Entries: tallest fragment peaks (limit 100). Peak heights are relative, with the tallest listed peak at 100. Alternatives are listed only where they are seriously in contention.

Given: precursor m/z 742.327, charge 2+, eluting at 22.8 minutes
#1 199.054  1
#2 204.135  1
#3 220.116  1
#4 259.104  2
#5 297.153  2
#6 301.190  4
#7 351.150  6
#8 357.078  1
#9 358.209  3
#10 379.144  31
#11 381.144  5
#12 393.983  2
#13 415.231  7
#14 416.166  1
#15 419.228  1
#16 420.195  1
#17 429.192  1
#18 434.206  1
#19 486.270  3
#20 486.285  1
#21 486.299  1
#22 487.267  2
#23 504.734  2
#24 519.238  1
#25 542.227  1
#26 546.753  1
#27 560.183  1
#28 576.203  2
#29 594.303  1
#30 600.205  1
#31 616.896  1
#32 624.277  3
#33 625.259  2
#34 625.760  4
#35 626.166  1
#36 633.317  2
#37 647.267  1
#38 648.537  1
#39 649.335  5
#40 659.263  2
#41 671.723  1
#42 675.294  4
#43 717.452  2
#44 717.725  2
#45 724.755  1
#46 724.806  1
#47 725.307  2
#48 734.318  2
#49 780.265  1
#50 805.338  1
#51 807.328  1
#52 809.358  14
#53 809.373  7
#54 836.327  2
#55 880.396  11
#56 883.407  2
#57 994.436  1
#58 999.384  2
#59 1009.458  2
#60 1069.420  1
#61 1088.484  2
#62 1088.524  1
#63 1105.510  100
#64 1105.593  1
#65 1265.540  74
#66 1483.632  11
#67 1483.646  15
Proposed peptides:
#1 AFC(+57.02)PQAC(+57.02)YAGGPGK (confidence 99%)
Elemental formula: C64H94N18O19S2
Theoretical neutral mass: 1482.6384 Da
Explained intensity: 75%
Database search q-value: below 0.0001
Species: Brucella abortus
Neutral mass: 1482.639 Da
Residues the ladder does not order: A1-F2, G13-K14
Annotation: 204.135 -> y2; 301.190 -> y3; 358.209 -> y4; 415.231 -> y5; 486.270 -> y6; 649.335 -> y7; 809.358 -> y8; 880.396 -> y9; 504.734 -> y10 2+; 1105.510 -> y11; 1265.540 -> y12; 379.144 -> b3; 675.294 -> b6; 1069.420 -> b9; 1088.484 -> y11-NH3; 351.150 -> a3; 1483.646 -> precursor

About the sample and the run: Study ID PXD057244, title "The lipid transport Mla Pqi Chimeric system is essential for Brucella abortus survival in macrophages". The origin of the sample is Brucella abortus. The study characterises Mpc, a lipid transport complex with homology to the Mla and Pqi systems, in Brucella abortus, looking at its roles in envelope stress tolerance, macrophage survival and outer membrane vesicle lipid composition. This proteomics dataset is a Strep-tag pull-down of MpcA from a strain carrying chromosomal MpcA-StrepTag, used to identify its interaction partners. Conditions of this sample: material: cell lysate; extract: Strep-tag affinity pull-down of MpcA (MagStrep XT beads). Protease used: trypsin. Instrument | timsTOF Pro.